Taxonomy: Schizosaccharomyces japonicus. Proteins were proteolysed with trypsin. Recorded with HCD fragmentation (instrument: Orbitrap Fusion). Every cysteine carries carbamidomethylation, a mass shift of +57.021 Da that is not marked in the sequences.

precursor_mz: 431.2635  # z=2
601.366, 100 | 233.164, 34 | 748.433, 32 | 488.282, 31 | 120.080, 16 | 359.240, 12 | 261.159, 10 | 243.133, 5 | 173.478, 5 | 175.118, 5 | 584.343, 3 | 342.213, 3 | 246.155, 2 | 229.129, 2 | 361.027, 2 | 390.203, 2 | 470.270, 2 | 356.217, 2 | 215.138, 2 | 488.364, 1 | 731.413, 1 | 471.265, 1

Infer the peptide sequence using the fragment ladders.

The precursor ion at m/z 431.2635 carries charge 2+, so its neutral mass is 860.512 Da.

y ladder as read from the C-terminus, with water plus a proton (19.018) as the base:
y1 175.118: +156.100 = R
y2 246.155: +71.037 = A
y3 359.240: +113.085 = L/I
y4 488.282: +129.042 = E
y5 601.366: +113.084 = L/I
y6 748.433: +147.067 = F
Beyond the last y ion, up to the whole peptide (MH+): 113.09 = L/I

The spectrum is assigned to LFLEIAR, calculated mass 860.512 Da. Telling L from I takes more than these masses.

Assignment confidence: high, 99%
Matched peaks: 120.080 [imm. F] | 175.118 [y1] | 215.138 [int(LE-CO)] | 229.129 [y2-NH3] | 233.164 [a2] | 243.133 [int(LE)] | 246.155 [y2] | 261.159 [b2] | 342.213 [y3-NH3] | 356.217 [int(LEI)] | 359.240 [y3] | 390.203 [int(FLE)] | 470.270 [y4-H2O] | 488.282 [y4] | 584.343 [y5-NH3] | 601.366 [y5] | 731.413 [y6-NH3] | 748.433 [y6]